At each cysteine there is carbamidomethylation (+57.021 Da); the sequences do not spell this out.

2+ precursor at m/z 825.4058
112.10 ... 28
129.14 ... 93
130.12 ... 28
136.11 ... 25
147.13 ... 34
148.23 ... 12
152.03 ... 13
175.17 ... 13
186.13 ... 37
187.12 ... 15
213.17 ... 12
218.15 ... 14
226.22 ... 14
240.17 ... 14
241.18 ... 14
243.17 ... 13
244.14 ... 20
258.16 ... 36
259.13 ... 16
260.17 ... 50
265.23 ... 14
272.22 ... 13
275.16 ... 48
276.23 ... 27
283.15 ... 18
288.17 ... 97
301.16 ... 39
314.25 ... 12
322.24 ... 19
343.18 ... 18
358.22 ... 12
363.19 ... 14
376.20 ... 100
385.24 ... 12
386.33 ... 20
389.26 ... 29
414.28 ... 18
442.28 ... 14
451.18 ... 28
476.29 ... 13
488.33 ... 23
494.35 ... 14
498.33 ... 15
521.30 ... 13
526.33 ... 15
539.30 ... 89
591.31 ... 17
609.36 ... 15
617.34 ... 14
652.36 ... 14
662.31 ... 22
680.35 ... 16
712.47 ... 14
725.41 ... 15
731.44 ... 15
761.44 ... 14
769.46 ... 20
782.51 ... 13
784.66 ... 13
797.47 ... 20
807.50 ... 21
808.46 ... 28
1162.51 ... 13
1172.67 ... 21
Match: GKDLGSM[Oxidation]DVNEVIEK, probability 0.99
Theoretical neutral mass: 1648.7978 Da
Intensity explained: 25%
Bond coverage: 8 of 14
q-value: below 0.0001
From protein: Threonine--tRNA ligase (thrS, Q8XE27)
Residues: 613-627
Neutral mass: 1648.797 Da
Marked peaks:
112.10 ... 28 <?>
129.14 ... 93 <y1-H2O>
130.12 ... 28 <?>
136.11 ... 25 <?>
147.13 ... 34 <y1>
148.23 ... 12 <?>
152.03 ... 13 <?>
175.17 ... 13 <?>
186.13 ... 37 <b2>
187.12 ... 15 <?>
213.17 ... 12 <?>
218.15 ... 14 <?>
226.22 ... 14 <?>
240.17 ... 14 <?>
241.18 ... 14 <?>
243.17 ... 13 <?>
244.14 ... 20 <?>
258.16 ... 36 <y2-H2O>
259.13 ... 16 <?>
260.17 ... 50 <?>
265.23 ... 14 <?>
272.22 ... 13 <?>
275.16 ... 48 <?>
276.23 ... 27 <?>
283.15 ... 18 <b3-H2O>
288.17 ... 97 <?>
301.16 ... 39 <b3>
314.25 ... 12 <?>
322.24 ... 19 <?>
343.18 ... 18 <?>
358.22 ... 12 <?>
363.19 ... 14 <?>
376.20 ... 100 <?>
385.24 ... 12 <?>
386.33 ... 20 <a4>
389.26 ... 29 <y3>
414.28 ... 18 <b4>
442.28 ... 14 <?>
451.18 ... 28 <?>
476.29 ... 13 <?>
488.33 ... 23 <y4>
494.35 ... 14 <?>
498.33 ... 15 <?>
521.30 ... 13 <?>
526.33 ... 15 <?>
539.30 ... 89 <?>
591.31 ... 17 <?>
609.36 ... 15 <?>
617.34 ... 14 <y5>
652.36 ... 14 <?>
662.31 ... 22 <?>
680.35 ... 16 <?>
712.47 ... 14 <?>
725.41 ... 15 <?>
731.44 ... 15 <y6>
761.44 ... 14 <?>
769.46 ... 20 <?>
782.51 ... 13 <?>
784.66 ... 13 <?>
797.47 ... 20 <?>
807.50 ... 21 <?>
808.46 ... 28 <?>
1162.51 ... 13 <b11>
1172.67 ... 21 <?>

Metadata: Sample from Escherichia coli. Clinical Escherichia coli and Klebsiella pneumoniae isolates were profiled by whole genome sequencing, broth microdilution susceptibility testing and shotgun proteomics to see which antimicrobial resistance proteins can be detected by LC-MS/MS and explain resistance to beta-lactams, aminoglycosides and fluoroquinolones. Protein abundances, including porins, were compared between resistant and susceptible isolates. The protein sample was treated with trypsin for digestion. Data were collected with HCD fragmentation on Orbitrap Fusion Lumos. The fragment scans are low resolution (about ±0.5 m/z).